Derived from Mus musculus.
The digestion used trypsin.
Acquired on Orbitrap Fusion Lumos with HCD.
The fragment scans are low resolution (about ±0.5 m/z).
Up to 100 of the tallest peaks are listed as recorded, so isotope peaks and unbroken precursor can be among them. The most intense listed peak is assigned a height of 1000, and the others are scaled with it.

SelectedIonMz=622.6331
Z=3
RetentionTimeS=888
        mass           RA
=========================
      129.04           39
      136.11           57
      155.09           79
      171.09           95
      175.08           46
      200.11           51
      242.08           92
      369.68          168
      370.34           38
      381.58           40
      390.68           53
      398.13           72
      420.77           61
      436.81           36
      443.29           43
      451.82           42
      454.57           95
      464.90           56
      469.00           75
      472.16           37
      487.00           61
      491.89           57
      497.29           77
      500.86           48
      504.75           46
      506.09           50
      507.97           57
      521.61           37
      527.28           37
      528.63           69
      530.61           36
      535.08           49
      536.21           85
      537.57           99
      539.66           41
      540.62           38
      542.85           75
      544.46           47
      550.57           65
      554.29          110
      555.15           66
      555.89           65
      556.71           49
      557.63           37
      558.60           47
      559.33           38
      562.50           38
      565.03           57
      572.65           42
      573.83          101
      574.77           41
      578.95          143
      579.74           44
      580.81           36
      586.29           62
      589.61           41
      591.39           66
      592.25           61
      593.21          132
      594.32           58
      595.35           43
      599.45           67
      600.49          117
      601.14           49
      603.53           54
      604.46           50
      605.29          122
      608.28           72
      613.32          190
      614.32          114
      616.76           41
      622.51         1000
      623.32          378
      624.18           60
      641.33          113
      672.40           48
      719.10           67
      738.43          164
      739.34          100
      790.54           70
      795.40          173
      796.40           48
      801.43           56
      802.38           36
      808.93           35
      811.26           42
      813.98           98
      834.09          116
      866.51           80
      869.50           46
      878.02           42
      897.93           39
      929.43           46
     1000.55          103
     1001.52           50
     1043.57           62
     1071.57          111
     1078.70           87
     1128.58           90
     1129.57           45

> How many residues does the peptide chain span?
Length: 22 residues.

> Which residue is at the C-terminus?
Arginine, symbol R.

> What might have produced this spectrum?
AGASGDRGEAGAAGPSGPAGPR (confidence 99%)

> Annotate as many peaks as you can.
129.04 = b2, 175.08 = y1, 200.11 = b3, 436.81 = b10++, 497.29 = y5, 500.86 = b12++, 536.21 = b13++, 554.29 = y6, 565.03 = b14++, 613.32 = b15++, 616.76 = precursor-H2O+++, 641.33 = y7, 672.40 = b8, 738.43 = y8, 739.34 = y8 iso1, 790.54 = y18++, 795.40 = y9, 796.40 = y9 iso1, 801.43 = b9, 802.38 = b9 iso1, 834.09 = y19++, 866.51 = y10, 869.50 = y20++, 897.93 = y21++, 929.43 = b11, 1000.55 = b12, 1001.52 = b12 iso1, 1071.57 = b13, 1128.58 = b14, 1129.57 = b14 iso1

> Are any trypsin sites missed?
1; cleavage was missed after R7.

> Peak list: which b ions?
b2, b3, b8, b9, b10, b11, b12, b13, b14 and b15.